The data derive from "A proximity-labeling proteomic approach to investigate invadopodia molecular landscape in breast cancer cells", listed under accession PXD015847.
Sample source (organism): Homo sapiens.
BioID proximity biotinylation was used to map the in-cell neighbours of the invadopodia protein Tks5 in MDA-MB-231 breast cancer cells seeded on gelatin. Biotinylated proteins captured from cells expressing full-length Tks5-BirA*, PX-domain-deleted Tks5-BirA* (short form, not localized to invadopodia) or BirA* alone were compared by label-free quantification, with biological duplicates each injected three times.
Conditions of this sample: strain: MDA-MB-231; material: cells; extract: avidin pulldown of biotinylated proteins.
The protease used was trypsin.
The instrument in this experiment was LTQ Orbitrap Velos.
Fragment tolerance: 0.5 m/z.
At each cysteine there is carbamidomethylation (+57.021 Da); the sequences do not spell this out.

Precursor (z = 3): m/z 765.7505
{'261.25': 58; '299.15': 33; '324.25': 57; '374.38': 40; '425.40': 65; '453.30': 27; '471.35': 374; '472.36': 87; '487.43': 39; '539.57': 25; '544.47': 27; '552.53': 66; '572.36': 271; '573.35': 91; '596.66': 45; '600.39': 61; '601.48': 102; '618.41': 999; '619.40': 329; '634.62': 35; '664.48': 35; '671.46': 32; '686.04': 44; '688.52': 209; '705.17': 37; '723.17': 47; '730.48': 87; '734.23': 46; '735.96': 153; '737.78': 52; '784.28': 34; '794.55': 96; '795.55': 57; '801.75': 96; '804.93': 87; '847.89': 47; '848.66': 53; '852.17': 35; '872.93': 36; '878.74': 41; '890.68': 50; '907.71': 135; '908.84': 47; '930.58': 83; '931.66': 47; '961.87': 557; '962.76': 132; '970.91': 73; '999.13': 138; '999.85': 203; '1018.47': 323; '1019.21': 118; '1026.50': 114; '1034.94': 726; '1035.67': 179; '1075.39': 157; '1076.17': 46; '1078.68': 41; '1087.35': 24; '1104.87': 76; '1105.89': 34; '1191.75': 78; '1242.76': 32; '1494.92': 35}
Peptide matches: none found